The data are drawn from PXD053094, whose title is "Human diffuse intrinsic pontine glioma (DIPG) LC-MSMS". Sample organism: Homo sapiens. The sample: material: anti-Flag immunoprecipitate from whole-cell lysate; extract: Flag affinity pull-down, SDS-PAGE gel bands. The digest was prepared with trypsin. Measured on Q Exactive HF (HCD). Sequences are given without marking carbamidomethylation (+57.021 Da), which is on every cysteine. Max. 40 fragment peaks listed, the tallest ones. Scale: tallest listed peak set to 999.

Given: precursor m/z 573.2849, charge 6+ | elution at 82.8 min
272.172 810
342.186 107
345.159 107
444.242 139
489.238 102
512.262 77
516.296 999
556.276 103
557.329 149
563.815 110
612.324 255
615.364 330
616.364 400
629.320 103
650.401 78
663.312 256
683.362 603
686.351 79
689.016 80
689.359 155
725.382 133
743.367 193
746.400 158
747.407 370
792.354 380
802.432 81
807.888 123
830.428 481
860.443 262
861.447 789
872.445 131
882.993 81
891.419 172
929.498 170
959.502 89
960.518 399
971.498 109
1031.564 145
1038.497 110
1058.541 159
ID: SKDILVDLGHLEGADAGEEDLEQQFHYHLR [0.90]
Theoretical neutral mass: 3433.6539 Da
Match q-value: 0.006
Protein: Mid1-interacting protein 1 (MID1IP1, Q9NPA3)
Protein's organism: Homo sapiens
Neutral mass: 3433.666 Da
Assignments:
743.367 → y11++
689.359 → b13++
557.329 → b5
444.242 → b4
725.382 → y5
872.445 → y6
807.888 → y12++
556.276 → y8-NH3++
629.320 → y9++